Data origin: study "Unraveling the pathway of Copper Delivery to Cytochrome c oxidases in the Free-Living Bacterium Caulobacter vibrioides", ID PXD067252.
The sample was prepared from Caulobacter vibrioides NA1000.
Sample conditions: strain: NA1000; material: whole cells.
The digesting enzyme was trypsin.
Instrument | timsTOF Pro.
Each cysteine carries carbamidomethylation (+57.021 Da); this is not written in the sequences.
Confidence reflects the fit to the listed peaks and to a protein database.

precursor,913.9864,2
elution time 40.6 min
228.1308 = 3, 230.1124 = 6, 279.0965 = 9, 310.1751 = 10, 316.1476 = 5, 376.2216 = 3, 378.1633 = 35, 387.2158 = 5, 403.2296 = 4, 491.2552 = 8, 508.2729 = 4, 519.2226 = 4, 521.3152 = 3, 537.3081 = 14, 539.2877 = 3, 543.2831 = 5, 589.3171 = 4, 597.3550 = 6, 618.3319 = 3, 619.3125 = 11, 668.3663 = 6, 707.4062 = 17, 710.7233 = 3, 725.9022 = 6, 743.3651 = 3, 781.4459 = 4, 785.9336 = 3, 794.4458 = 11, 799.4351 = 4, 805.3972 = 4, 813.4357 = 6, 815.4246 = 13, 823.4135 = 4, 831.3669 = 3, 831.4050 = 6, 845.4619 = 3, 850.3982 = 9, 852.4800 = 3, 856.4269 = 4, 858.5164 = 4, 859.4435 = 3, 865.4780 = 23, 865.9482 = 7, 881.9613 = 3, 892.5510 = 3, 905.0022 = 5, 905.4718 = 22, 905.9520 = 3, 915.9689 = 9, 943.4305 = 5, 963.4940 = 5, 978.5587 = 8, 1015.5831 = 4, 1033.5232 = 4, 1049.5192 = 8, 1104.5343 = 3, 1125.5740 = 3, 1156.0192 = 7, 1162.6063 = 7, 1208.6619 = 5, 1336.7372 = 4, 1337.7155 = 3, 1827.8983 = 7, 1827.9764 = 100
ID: YDVIQTELASGIQVYK
Confidence: 99%
Monoisotopic mass: 1825.9462 Da; Precursor error: +6.6 ppm; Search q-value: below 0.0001; From protein: TonB-dependent receptor (CCNA_00573, A0A0H3C423); Position in protein: 171-186; Species: Caulobacter vibrioides
Peak identities:
b2 279.0965
y2 310.1751
b3 378.1633
b4 491.2552
y4 537.3081
b5 619.3125
y6 707.4062
y7 794.4458
y8 865.4780
precursor-NH3(2+) 905.4718
y9 978.5587
b9 1033.5232
y11 1208.6619
y12 1336.7372